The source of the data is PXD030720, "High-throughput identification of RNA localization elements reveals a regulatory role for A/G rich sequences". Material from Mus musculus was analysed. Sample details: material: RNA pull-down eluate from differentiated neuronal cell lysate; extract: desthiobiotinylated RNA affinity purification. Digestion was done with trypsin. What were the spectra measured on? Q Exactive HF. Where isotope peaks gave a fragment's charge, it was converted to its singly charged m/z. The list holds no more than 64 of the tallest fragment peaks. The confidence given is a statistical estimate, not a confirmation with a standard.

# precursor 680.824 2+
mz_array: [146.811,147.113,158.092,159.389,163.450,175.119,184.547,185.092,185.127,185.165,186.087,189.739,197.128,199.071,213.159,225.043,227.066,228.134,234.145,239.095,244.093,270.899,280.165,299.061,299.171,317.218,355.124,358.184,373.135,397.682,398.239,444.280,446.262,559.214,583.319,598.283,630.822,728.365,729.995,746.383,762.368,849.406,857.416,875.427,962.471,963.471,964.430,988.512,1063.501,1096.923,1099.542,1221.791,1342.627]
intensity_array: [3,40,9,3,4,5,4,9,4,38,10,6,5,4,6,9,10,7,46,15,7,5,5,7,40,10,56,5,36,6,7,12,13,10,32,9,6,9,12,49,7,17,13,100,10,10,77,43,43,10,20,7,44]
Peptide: EDQIEYHEGLK
Posterior probability: 99%
Competing matches: none
Formula: C59H89N15O22
Monoisotopic mass: 1359.6307 Da
Matched intensity: 45%
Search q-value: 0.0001
From protein: Dedicator of cytokinesis protein 11 (Dock11, A2AF47)
Location: 2007-2017
Species: Mus musculus
Neutral mass: 1359.633 Da
Order not fixed by the main ion series: E1-Q3, G9-L10
Ions assigned:
147.113,y1
227.066,b2-H2O
244.093,internal-DQ
317.218,y3
355.124,b3-H2O
373.135,b3
446.262,y4
559.214,internal-EYHE
583.319,y5
746.383,y6
857.416,y7-H2O
875.427,y7
988.512,y8
1099.542,y9-NH3